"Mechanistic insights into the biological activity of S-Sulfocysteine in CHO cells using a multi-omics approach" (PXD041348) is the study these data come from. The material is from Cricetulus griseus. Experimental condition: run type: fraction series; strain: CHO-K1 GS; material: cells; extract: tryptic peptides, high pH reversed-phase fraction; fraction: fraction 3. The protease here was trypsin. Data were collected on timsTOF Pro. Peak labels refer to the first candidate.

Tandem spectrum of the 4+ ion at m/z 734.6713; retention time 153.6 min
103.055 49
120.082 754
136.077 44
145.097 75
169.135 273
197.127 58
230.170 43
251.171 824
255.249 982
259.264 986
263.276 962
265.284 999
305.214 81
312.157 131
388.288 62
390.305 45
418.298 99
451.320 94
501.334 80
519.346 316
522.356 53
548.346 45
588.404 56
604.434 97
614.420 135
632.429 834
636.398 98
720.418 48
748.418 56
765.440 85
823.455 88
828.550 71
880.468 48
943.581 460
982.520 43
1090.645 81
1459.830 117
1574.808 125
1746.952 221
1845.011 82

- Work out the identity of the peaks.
  y1 451.320
y2 522.356
y3 636.398
y4 765.440
y5 880.468
y7 1459.830
y9++ 823.455
y10 1746.952
b1 418.298
b2 519.346
b3 632.429
b5 828.550
b6 943.581
b7 1090.645
y4-NH3 748.418
b2-H2O 501.334
b3-H2O 614.420
a1 390.305
a3 604.434
internal PVD 312.157
internal TADK[TMTpro] 720.418
Imm-F 120.082
tag ion 305.214

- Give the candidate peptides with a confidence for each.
  [TMTpro]-ITLPVDFVTADK[TMTpro]FDENAK[TMTpro] - 99%